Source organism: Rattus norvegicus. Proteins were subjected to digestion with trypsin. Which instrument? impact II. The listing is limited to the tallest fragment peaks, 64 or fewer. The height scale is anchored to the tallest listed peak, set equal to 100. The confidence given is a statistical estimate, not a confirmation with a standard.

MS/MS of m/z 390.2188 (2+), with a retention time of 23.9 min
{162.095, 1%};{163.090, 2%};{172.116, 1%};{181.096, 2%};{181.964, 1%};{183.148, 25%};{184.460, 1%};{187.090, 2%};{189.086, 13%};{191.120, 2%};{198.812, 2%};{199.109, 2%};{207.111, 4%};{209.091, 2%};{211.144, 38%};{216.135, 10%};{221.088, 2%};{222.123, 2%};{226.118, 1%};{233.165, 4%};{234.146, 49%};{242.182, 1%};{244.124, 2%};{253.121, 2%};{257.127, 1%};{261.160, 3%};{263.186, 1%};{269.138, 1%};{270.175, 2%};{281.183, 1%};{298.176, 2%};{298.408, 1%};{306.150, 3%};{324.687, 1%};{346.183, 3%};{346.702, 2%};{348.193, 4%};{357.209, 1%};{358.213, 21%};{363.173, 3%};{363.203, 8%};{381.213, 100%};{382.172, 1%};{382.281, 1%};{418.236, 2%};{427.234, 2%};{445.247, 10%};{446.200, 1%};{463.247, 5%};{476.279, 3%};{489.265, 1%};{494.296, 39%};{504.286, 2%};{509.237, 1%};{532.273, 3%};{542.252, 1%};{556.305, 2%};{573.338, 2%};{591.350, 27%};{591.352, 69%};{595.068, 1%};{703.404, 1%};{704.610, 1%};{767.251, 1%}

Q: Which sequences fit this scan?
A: STPIFSK 99%

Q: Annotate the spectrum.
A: 234.146 (y2) | 381.213 (y3) | 494.296 (y4) | 591.350 (y5) | 346.702 (y6²⁺) | 189.086 (b2) | 216.135 (y2-H2O) | 363.203 (y3-H2O) | 573.338 (y5-H2O) | 181.096 (internal TP-H2O) | 183.148 (internal PI-CO) | 199.109 (internal TP) | 211.144 (internal PI) | 233.165 (internal IF-CO) | 261.160 (internal IF) | 348.193 (internal IFS) | 358.213 (internal PIF) | 445.247 (internal PIFS)

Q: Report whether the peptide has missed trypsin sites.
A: It has none.